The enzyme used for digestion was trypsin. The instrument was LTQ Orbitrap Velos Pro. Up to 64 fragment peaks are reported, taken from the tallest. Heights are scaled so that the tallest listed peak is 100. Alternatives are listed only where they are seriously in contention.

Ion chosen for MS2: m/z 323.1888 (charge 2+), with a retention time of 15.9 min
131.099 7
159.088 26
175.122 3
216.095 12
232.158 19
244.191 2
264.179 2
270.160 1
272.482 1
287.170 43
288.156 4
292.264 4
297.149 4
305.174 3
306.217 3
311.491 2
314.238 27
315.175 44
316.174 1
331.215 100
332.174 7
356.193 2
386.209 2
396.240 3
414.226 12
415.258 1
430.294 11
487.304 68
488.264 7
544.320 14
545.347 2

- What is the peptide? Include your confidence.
  TGGVVGR
Est. probability: 99%

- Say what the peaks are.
  y1 (175.122) | b3 (216.095) | b4-H2O (297.149) | b4 (315.175) | b4 isotope (316.174) | y3 (331.215) | b5-H2O (396.240) | b5 (414.226) | y4 (430.294) | y5 (487.304) | y6 (544.320)

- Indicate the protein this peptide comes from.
  Bifunctional NAD(P)H-hydrate repair enzyme Nnr (nnr, P9WF11), residues 46 to 52.